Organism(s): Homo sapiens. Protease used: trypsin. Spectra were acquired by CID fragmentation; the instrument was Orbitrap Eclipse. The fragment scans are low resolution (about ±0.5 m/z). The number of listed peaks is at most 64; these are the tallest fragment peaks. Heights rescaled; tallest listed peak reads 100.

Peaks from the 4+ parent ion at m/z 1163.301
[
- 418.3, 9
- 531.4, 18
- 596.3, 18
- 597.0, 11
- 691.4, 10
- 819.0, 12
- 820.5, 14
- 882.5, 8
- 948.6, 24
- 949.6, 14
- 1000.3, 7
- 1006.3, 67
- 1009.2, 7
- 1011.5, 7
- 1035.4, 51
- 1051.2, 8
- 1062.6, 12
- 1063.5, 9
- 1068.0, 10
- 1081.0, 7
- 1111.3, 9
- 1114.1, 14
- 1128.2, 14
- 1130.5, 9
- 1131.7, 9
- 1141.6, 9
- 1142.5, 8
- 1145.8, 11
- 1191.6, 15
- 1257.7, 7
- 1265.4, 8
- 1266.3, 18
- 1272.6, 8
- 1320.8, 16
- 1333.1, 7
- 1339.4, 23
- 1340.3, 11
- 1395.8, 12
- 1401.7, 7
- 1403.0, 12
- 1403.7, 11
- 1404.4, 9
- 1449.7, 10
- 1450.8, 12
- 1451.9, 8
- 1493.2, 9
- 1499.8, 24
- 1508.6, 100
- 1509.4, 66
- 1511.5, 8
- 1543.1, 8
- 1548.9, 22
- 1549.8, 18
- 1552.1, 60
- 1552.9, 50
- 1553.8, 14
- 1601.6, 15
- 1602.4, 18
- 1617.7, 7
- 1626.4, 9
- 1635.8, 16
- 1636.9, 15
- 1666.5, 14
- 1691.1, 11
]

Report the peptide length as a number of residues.
Number of residues: 36.

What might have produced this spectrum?
1. (tmtpro)-LLC(cam)EQNEEEVSPQLFTFHEAVSQMVEMEEQVVEDHR (confidence 0.99)

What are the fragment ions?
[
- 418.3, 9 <b1>
- 531.4, 18 <b2>
- 596.3, 18 <n/a>
- 597.0, 11 <n/a>
- 691.4, 10 <b3>
- 819.0, 12 <n/a>
- 820.5, 14 <b4>
- 882.5, 8 <y7>
- 948.6, 24 <b5>
- 949.6, 14 <b5 M+1>
- 1000.3, 7 <n/a>
- 1006.3, 67 <y25+++>
- 1009.2, 7 <n/a>
- 1011.5, 7 <y8>
- 1035.4, 51 <n/a>
- 1051.2, 8 <n/a>
- 1062.6, 12 <b6>
- 1063.5, 9 <b6 M+1>
- 1068.0, 10 <y27+++>
- 1081.0, 7 <n/a>
- 1111.3, 9 <y28+++>
- 1114.1, 14 <n/a>
- 1128.2, 14 <n/a>
- 1130.5, 9 <n/a>
- 1131.7, 9 <n/a>
- 1141.6, 9 <y19++>
- 1142.5, 8 <n/a>
- 1145.8, 11 <n/a>
- 1191.6, 15 <b7>
- 1257.7, 7 <n/a>
- 1265.4, 8 <y21++>
- 1266.3, 18 <n/a>
- 1272.6, 8 <n/a>
- 1320.8, 16 <b8 or y33+++>
- 1333.1, 7 <n/a>
- 1339.4, 23 <y22++>
- 1340.3, 11 <n/a>
- 1395.8, 12 <y23++>
- 1401.7, 7 <n/a>
- 1403.0, 12 <n/a>
- 1403.7, 11 <b21++>
- 1404.4, 9 <n/a>
- 1449.7, 10 <b9>
- 1450.8, 12 <y24-H2O++>
- 1451.9, 8 <n/a>
- 1493.2, 9 <n/a>
- 1499.8, 24 <y12>
- 1508.6, 100 <y25++>
- 1509.4, 66 <n/a>
- 1511.5, 8 <n/a>
- 1543.1, 8 <y26-H2O++>
- 1548.9, 22 <b10>
- 1549.8, 18 <b10 M+1>
- 1552.1, 60 <y26++>
- 1552.9, 50 <n/a>
- 1553.8, 14 <n/a>
- 1601.6, 15 <y27++>
- 1602.4, 18 <n/a>
- 1617.7, 7 <b11-H2O>
- 1626.4, 9 <n/a>
- 1635.8, 16 <b11>
- 1636.9, 15 <b11 M+1>
- 1666.5, 14 <n/a>
- 1691.1, 11 <n/a>
]

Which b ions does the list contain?
b1, b2, b3, b4, b5, b6, b7, b9, b10, b11 and b21.

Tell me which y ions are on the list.
y7, y8, y12, y19, y21, y22, y23, y25, y26, y27 and y28.

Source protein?
Kinesin-like protein KIF2A (KIF2A, O00139), residues 594 to 629.

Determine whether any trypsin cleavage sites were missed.
Missed cleavages: none.